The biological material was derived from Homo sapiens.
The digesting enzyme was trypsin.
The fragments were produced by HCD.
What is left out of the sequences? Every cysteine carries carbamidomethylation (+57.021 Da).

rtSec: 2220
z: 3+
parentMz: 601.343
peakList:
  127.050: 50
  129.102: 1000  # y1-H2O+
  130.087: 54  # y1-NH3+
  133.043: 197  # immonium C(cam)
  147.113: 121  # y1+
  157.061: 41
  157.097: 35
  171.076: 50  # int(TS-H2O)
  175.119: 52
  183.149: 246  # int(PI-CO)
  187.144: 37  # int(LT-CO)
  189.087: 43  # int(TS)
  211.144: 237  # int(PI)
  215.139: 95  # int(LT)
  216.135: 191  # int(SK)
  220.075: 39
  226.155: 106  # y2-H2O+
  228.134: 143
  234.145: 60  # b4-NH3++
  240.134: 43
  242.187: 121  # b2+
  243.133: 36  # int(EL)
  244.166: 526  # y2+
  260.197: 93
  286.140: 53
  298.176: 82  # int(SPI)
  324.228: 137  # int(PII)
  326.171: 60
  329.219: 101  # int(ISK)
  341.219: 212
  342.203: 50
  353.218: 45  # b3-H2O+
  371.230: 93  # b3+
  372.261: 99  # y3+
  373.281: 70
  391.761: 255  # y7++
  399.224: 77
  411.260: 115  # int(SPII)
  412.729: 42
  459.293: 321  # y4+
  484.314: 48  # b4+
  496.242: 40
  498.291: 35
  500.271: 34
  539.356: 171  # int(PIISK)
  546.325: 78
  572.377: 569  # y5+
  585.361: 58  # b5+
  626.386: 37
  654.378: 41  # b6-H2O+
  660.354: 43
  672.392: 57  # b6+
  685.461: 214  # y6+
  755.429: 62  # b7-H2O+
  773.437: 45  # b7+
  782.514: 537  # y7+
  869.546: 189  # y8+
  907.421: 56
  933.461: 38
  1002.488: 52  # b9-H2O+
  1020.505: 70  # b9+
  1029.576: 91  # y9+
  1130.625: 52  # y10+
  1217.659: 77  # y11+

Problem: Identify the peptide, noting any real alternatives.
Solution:
1. IKELTSTCSPIISKPK | 99%